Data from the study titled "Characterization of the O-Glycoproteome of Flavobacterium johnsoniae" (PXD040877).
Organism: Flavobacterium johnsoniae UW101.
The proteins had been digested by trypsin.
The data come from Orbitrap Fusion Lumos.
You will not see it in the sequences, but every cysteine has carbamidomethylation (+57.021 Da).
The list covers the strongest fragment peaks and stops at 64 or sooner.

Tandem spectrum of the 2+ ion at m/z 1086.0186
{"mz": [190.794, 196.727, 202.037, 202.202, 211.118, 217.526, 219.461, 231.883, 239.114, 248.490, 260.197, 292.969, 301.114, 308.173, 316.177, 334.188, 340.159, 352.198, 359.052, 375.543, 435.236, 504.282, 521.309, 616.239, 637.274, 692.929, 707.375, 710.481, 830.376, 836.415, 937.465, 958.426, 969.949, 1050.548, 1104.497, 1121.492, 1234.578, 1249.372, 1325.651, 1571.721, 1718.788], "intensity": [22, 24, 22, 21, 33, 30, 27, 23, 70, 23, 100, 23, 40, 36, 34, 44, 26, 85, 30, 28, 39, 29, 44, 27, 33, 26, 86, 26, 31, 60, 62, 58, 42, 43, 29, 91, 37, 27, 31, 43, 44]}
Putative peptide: ITHTFDDQYLTEGENFLK
Match confidence: 99%
Monoisotopic mass: 2170.0219 Da
Mass error: +0.4 ppm
Explained intensity: 66%
Measured neutral mass: 2170.023 Da
Order taken from the database: I1-H3, G13-E14, N15-F16, L17-K18
Peak labels: internal-TH-CO (211.118) | internal-TH (239.114) | y2 (260.197) | internal-GEN (301.114) | b3-H2O (334.188) | b3 (352.198) | b4-H2O (435.236) | y4-NH3 (504.282) | y4 (521.309) | y6 (707.375) | b7 (830.376) | y7 (836.415) | y8 (937.465) | b8 (958.426) | y16-H2O 2+ (969.949) | y9 (1050.548) | b9 (1121.492) | b10 (1234.578) | y13 (1571.721) | y14 (1718.788)